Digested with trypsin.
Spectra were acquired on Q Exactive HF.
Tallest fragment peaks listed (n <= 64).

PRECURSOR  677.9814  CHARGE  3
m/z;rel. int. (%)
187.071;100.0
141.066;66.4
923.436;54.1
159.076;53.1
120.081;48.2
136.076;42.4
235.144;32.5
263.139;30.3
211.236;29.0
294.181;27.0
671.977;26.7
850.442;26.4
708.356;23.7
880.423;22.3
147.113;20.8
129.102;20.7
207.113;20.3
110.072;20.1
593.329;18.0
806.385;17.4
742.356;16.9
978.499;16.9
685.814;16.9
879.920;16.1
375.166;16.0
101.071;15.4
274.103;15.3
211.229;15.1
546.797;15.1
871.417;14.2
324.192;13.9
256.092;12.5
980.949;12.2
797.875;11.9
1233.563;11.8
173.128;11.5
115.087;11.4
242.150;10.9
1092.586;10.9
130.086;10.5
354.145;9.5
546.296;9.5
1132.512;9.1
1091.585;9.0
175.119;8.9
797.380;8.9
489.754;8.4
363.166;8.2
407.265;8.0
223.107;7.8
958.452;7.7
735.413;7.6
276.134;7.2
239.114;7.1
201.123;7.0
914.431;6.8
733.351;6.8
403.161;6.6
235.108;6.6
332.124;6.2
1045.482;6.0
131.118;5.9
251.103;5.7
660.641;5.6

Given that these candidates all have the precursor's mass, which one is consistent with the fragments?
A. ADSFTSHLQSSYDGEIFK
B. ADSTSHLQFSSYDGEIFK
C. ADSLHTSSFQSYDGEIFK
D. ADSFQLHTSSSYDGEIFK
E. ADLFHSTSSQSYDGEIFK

Answer: D, ADSFQLHTSSSYDGEIFK. The counts of b and y ions that match are 14 for A, 13 for B, 13 for C, 18 for D and 10 for E.

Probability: 0.99
Ions assigned: b2 at 187.07; y16^2 at 923.44; a2 at 159.08; imm F at 120.08; imm Y at 136.08; y2 at 294.18; parent-H2O^3 at 671.98; y6 at 708.36; y15^2 M+1 at 880.42; y1 at 147.11; y1-H2O at 129.10; SF-CO internal at 207.11; imm H at 110.07; y5 at 593.33; y14^2 at 806.39; y13^2 at 742.36; y12^2 at 685.81; y15^2 at 879.92; imm Q at 101.07; b3 at 274.10; y7 at 871.42; b3-H2O at 256.09; y17^2 at 980.95; y14-NH3^2 at 797.88; y11 at 1233.56; QL internal at 242.15; y1-NH3 at 130.09; y10 at 1132.51; y14-H2O^2 at 797.38; SFQ internal at 363.17; y3 at 407.27; SY-CO internal at 223.11; y8 at 958.45; FQ internal at 276.13; HT internal at 239.11; y16-H2O^2 at 914.43; y13-H2O^2 at 733.35; b4-H2O at 403.16; SF internal at 235.11; y9 at 1045.48; SY internal at 251.10